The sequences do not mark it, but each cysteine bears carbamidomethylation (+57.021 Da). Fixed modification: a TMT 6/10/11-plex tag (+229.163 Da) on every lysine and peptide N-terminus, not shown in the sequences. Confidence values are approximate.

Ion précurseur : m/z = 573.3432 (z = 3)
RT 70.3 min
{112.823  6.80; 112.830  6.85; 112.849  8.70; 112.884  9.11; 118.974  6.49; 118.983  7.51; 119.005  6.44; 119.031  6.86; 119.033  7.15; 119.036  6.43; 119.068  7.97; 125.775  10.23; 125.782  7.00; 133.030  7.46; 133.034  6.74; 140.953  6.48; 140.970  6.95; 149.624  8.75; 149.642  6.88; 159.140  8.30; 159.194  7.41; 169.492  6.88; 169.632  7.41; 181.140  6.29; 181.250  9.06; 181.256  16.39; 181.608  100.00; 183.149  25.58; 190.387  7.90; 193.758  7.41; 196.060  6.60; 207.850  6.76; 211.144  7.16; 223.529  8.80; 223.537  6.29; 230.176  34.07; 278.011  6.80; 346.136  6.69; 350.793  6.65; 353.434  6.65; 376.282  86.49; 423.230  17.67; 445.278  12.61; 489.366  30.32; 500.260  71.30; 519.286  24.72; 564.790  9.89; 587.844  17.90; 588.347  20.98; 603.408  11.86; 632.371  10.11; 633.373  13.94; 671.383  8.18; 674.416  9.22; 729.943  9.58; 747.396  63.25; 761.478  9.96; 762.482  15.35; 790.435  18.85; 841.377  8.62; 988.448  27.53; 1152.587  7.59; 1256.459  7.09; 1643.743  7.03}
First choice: MGTLDPLGTNIK - 99%
Chemical formula: C70[13C]8H134N16[15N]2O22S
Calculated monoisotopic mass: 1716.9850 Da
Error: +13.2 ppm
Explained intensity: 25%
Cleavages seen: 7 of 11
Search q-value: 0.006
Observed mass: 1717.008 Da
Matched peaks:
ion	m/z
y1	376.282
y2	489.366
y3	603.408
y5	761.478
b3	519.286
b4	632.371
b5	747.396

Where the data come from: The sample derives from Escherichia coli. Experimental condition: strain: DH5-alpha; material: cell lysate digest; medium: LB broth. Digestion was done with trypsin. The fragmentation method was HCD, and the measurements were made on Orbitrap Fusion.